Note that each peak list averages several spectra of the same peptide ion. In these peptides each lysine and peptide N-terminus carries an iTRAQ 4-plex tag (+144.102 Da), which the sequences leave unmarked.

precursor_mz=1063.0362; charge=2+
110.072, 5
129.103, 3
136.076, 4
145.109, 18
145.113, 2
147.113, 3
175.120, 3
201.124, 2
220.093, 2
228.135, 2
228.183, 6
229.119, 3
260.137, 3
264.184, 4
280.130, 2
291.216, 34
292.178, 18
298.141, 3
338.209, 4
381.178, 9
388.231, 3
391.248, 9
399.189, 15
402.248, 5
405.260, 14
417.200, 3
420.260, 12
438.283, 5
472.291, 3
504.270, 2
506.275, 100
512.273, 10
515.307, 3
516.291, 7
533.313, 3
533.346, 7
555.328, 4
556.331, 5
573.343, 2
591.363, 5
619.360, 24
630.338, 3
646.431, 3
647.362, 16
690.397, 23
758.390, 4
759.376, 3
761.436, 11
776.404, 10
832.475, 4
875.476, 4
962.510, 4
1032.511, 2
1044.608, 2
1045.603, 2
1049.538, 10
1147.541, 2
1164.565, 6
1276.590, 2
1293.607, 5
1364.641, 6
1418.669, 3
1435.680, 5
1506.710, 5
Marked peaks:
b3+	506.275
y1+	291.216
b4+	619.360
b5+	690.397
b1+	292.178
cleaved tag	145.109
y4+	647.362
y2+	405.260
b6+	761.436
y8+	1049.538
y5+	776.404
b2+	391.248
y3-NH3+	516.291
y11+	1364.641
y9+	1164.565
a4+	591.363
y12+	1435.680
y10+	1293.607
y13+	1506.710
a1+	264.184
y6+	875.476
y7+	962.510
y5-H2O+	758.390
b7+	832.475
y2-NH3+	388.231
y4-NH3+	630.338
y5-NH3+	759.376
internal DI	229.119
y3+	533.313
y3-H2O+	515.307
y12-NH3+	1418.669
y8-NH3+	1032.511
y10-NH3+	1276.590
internal DI-CO	201.124
y9-NH3+	1147.541
Peptide call: FVDIAAAEDSSVENQNK
Match confidence: 99%
Share of listed intensity explained: 74% | Bond coverage: 16 of 16 | Protein match: Myosin-A (MyoA, Q8IDR3) | Stretches of unproven order: none

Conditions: The origin of the sample is Plasmodium falciparum. Fragmentation was carried out by HCD.